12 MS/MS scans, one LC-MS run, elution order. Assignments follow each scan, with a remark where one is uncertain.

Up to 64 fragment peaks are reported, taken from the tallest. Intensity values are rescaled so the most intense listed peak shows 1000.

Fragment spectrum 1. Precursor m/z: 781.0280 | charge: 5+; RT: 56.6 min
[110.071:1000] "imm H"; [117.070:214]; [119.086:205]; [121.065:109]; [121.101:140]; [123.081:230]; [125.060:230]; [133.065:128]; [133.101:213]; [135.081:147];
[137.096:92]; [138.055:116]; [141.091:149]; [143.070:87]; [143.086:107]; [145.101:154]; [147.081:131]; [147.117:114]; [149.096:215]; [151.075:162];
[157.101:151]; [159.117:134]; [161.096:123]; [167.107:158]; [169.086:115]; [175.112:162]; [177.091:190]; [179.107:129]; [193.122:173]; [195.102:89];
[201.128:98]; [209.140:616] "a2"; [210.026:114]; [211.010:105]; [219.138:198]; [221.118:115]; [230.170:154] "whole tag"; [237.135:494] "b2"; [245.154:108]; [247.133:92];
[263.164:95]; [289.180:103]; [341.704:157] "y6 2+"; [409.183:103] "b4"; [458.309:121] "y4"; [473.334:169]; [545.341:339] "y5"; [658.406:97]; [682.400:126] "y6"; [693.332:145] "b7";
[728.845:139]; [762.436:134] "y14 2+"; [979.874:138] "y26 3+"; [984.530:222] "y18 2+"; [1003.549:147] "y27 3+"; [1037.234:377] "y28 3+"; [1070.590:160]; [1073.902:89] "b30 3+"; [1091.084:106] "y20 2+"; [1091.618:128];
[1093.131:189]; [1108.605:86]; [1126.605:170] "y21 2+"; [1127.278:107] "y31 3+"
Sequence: HVGDLGNVTAGK(tmt)DGVANVSIEDRVISLSGEHSIIGR - 90%
Theoretical neutral mass: 3900.0656 Da
Taxon: Mus musculus
Residues the ladder does not order: H1-V2, G3-D4, G6-N7, G11-V15, N17-V18, S19-D22, R23-E30, I33-R36

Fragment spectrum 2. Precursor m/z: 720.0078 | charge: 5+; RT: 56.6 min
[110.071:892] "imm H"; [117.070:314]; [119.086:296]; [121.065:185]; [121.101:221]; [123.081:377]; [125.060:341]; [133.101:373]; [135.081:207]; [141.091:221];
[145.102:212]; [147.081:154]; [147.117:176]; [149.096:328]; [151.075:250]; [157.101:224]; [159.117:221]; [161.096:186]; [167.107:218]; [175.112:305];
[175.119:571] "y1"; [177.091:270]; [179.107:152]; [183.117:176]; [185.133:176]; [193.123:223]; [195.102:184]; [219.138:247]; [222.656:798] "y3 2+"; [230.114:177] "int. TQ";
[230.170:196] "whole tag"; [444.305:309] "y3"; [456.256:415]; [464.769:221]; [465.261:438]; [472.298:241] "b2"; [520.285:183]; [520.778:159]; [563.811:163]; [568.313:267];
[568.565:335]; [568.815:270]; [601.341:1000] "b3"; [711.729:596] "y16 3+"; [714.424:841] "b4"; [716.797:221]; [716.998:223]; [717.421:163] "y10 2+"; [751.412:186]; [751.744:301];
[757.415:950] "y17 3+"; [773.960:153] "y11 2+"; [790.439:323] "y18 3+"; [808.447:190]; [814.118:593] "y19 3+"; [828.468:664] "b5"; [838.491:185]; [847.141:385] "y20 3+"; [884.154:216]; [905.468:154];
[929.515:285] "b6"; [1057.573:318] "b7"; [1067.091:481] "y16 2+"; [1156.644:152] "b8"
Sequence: (tmt)-IEELNTQVAVHSEQIQ(deam)ISK(tmt)TEVTDLRR - 40% / (tmt)-IEELNTQVAVHSEQIQISK(tmt)TEVTDLRR as its M+1 isotope - 35% / (tmt)-IEELNTQVAVHSEQ(deam)IQISK(tmt)TEVTDLRR - 20%
Taxon: Mus musculus

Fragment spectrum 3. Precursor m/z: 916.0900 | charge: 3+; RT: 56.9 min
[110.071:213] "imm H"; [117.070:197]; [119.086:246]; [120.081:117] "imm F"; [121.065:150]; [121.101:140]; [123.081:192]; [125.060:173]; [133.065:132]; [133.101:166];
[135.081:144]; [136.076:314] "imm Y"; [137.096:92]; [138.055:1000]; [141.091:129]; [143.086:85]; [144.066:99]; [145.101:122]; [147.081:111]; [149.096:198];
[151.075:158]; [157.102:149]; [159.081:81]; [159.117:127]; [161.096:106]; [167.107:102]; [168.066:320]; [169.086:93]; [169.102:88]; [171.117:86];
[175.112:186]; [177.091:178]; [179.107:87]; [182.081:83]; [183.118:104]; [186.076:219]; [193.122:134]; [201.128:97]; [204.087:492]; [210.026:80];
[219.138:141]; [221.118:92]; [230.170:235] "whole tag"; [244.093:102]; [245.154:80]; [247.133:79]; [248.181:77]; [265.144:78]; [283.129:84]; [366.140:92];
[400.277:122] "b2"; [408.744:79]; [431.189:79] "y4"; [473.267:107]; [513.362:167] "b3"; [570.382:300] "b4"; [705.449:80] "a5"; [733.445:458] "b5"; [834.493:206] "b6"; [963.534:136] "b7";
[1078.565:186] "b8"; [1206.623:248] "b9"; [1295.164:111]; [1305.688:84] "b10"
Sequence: (tmt)-GILGYTEDQVVSC(cam)DFNSNSHSST - 90%
Theoretical neutral mass: 2745.2391 Da
Residues the ladder does not order: G1-I2, V11-S19, H20-T23

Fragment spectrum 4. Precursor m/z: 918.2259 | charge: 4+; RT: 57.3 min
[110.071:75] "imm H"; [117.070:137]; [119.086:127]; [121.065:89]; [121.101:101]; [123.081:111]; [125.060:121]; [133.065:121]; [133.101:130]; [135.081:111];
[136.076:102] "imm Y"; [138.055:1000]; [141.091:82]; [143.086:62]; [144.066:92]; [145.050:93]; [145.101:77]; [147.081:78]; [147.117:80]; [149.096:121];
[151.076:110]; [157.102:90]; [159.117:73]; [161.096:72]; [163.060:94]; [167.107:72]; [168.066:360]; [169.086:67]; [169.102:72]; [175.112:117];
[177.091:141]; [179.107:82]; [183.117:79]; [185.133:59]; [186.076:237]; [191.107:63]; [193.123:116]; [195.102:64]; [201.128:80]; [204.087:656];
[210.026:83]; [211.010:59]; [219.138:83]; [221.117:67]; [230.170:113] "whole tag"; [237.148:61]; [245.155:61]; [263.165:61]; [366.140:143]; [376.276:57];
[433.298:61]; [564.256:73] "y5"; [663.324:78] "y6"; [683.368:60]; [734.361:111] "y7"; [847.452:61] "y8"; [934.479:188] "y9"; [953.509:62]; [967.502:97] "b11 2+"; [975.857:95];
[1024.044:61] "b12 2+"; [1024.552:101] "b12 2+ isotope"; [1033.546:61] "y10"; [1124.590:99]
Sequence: (tmt)-K(tmt)EHPDRFIEC(cam)YIAEQNM(ox)VSIAVGC(cam)ATR as its M+1 isotope - 85%
Theoretical neutral mass: 3667.8315 Da
Taxon: Mus musculus
Residues the ladder does not order: K1-Y11, A13-M17, G23-R27

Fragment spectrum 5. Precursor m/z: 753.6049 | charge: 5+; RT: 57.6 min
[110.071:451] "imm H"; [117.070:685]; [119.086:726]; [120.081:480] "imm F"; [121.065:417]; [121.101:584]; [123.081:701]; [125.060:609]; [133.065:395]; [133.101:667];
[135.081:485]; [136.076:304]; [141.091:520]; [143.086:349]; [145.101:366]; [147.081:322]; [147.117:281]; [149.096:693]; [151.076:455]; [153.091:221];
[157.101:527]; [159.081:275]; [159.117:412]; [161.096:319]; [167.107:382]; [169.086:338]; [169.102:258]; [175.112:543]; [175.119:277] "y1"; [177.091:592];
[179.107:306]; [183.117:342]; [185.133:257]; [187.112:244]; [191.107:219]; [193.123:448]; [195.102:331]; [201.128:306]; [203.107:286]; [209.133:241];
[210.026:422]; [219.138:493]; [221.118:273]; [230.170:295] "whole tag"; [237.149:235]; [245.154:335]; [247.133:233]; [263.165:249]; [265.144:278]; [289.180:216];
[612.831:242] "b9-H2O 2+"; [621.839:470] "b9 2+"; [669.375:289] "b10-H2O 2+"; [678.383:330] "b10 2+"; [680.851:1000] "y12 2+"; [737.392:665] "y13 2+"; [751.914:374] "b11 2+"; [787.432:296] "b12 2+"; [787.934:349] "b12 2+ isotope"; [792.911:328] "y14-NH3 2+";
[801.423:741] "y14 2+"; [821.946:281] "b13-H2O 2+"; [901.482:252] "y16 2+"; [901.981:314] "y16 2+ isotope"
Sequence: LDK(tmt)FAAEHTIFASNTSSLQITNIANATTRQDR - 90%
Theoretical neutral mass: 3762.9492 Da
Taxon: Mus musculus
Residues the ladder does not order: L1-T9, S13-S16, S17-L18, T21-D31

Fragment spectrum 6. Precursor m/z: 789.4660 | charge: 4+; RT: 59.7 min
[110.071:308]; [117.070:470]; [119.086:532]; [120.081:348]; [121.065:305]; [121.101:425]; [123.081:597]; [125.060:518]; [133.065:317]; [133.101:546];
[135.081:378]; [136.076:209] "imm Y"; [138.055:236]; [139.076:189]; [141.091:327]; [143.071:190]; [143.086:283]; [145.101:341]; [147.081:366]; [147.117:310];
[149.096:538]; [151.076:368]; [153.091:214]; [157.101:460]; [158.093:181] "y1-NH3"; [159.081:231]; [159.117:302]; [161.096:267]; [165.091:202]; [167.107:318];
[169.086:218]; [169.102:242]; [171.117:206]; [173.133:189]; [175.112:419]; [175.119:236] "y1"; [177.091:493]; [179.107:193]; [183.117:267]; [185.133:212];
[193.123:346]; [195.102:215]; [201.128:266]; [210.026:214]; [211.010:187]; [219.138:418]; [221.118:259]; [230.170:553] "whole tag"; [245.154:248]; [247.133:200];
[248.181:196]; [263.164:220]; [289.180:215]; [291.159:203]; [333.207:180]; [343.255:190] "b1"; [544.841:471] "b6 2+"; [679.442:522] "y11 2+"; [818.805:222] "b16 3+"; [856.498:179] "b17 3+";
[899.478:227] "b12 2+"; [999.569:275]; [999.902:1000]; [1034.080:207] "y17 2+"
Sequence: (tmt)-IVSSK(tmt)DYC(cam)VTAN(deam)SK(tmt)LVIITAGAR - 55%

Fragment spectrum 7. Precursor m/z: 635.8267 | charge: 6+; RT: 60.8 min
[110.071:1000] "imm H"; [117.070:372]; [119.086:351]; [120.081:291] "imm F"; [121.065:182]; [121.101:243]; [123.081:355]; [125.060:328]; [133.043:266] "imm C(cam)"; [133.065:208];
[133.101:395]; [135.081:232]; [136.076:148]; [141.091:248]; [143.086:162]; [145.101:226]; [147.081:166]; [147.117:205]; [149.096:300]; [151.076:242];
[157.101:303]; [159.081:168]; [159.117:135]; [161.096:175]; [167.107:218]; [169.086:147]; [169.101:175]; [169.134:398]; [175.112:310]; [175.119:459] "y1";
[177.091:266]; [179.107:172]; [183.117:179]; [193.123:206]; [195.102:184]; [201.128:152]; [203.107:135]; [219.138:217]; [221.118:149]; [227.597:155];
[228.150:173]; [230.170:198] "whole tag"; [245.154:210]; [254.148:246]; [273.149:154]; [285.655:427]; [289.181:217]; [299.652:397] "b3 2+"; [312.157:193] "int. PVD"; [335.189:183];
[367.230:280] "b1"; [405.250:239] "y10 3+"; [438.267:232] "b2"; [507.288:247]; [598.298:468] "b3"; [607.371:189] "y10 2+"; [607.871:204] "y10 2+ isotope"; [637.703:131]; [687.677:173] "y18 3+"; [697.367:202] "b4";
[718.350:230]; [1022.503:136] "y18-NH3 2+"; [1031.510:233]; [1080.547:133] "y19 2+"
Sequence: (tmt)-HAC(cam)VPVDFEEVHVSSNADEEDIRNAIMAIRR as its M+1 isotope - 85%
Theoretical neutral mass: 3807.8624 Da
Taxon: Mus musculus
Residues the ladder does not order: P5-H12, S14-D21, I22-R30

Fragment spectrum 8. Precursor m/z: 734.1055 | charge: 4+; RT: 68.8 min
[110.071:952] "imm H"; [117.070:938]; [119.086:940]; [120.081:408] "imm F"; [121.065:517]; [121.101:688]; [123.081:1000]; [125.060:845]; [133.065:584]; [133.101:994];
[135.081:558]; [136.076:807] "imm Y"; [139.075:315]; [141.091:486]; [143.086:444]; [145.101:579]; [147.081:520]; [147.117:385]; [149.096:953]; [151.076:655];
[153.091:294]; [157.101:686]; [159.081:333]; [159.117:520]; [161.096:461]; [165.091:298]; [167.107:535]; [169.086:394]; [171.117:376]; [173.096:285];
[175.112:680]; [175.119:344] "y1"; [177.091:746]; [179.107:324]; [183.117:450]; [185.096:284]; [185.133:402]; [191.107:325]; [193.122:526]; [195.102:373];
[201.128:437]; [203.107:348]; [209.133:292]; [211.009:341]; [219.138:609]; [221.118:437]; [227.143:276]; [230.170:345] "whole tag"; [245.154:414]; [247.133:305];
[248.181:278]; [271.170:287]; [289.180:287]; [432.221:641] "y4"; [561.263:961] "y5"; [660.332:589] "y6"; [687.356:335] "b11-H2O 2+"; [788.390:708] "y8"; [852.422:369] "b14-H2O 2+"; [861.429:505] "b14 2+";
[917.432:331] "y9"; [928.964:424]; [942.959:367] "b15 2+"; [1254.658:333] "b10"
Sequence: (tmt)-IFFAGTETASHWSGYMEGAVEAGER as its M+1 isotope - 90%
Theoretical neutral mass: 2931.3700 Da
Taxon: Mus musculus
Residues the ladder does not order: I1-S10, H11-G14, G18-A19, A22-E24

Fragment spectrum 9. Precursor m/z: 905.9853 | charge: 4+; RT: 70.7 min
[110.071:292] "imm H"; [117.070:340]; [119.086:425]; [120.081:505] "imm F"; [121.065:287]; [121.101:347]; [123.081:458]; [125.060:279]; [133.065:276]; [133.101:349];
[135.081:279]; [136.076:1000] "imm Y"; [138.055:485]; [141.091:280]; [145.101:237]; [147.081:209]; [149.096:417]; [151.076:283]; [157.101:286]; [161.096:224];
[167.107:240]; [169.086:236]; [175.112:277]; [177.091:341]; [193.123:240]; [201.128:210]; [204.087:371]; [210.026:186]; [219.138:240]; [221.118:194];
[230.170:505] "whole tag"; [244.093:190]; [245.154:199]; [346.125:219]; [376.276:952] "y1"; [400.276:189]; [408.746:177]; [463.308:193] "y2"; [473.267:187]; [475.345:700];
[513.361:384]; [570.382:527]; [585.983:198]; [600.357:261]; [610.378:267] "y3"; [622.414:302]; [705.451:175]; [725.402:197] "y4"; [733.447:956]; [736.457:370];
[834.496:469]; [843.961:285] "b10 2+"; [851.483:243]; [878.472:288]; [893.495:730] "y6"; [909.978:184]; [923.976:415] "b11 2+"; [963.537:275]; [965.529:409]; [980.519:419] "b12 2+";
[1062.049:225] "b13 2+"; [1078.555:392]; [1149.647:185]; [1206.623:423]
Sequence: (tmt)-EK(tmt)IHLEFSEDC(cam)LYLNIYTPADFSK(tmt) as its M+1 isotope - 70% / (tmt)-EK(tmt)IHLEFSEDC(cam)LYLN(deam)IYTPADFSK(tmt) - 20%
Either deamidation, or the instrument picked a heavier isotope.
Taxon: Mus musculus

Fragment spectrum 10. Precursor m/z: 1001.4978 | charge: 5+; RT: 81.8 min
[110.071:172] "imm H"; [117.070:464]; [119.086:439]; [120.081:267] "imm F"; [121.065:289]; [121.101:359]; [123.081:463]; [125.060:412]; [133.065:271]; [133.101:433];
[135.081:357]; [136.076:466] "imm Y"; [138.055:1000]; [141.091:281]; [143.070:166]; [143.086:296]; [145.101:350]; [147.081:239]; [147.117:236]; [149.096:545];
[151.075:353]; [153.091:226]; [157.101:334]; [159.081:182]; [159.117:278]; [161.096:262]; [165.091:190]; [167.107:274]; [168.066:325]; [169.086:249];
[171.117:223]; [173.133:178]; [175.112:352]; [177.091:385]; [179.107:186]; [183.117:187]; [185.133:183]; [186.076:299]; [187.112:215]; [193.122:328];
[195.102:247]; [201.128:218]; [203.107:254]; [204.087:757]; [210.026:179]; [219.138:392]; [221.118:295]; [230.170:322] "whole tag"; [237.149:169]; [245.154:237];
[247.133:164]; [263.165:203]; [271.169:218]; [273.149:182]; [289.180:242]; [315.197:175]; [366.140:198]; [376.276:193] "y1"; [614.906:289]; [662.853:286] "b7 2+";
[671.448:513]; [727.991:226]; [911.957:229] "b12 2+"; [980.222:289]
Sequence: (tmt)-FTVK(tmt)DC(cam)DPNTGEIDEEGYEDEYVLEDLEVTVADHIQK(tmt) as its M+1 isotope - 50% / (tmt)-QELQEDC(cam)EQMQVQQSGLLESLRQELTEQRVAC(cam)C(cam)EHQK(tmt) - 10% / (tmt)-FTVK(tmt)DC(cam)DPNTGEIDEEGYEDEYVLEDLEVTVADHIQ(deam)K(tmt) - 5%

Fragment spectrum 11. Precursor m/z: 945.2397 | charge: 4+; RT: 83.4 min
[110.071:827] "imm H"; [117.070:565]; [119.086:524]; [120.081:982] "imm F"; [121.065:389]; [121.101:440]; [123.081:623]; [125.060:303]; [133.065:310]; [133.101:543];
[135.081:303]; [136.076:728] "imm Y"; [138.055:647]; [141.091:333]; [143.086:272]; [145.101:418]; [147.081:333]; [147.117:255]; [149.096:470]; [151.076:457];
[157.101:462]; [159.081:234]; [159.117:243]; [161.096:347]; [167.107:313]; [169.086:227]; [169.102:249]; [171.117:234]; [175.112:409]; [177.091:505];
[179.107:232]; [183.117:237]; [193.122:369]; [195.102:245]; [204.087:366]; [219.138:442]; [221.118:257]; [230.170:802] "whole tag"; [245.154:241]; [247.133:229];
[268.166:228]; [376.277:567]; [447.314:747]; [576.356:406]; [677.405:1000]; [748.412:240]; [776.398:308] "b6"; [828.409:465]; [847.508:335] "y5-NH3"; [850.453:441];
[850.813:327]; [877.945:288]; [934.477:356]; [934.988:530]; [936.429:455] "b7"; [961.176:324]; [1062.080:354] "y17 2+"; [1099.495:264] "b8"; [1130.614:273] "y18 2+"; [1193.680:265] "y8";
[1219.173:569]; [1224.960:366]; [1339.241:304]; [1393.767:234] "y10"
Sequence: (tmt)-N(deam)GTTTAC(cam)YFGTIHTDSSLILAEITDK(tmt)FGQR as its M+1 isotope - 60%

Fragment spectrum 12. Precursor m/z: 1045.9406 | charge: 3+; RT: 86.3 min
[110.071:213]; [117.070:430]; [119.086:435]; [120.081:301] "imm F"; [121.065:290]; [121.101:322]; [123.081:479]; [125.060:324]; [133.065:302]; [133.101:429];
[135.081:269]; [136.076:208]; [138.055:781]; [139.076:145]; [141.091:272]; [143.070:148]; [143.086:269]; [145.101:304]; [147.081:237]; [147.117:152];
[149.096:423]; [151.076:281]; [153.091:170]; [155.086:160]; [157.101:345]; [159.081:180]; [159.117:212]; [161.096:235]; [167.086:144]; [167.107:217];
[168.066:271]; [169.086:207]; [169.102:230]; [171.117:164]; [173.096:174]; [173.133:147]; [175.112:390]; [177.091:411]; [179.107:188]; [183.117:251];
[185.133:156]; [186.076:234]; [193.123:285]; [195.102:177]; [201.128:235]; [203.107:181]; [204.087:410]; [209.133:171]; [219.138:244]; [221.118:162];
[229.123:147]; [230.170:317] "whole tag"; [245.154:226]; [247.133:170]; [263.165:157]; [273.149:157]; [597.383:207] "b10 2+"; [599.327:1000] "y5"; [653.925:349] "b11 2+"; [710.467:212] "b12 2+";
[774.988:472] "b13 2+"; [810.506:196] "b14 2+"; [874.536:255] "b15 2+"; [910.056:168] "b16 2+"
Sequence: (tmt)-GVLRPGTALVLLEAQAATGFIIDPVNNR as its M+1 isotope - 70%

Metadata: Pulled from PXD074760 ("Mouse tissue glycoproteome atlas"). Species: Mus musculus. Sample details: strain: C57BL/6N; material: small intestine; extract: glycopeptide enriched (ZIC-HILIC); sex: 5 male and 5 female mice plus pooled reference in one TMT set. The peptides come from proteins digested with trypsin. Mass spectrometer Orbitrap Exploris 240, fragmentation HCD.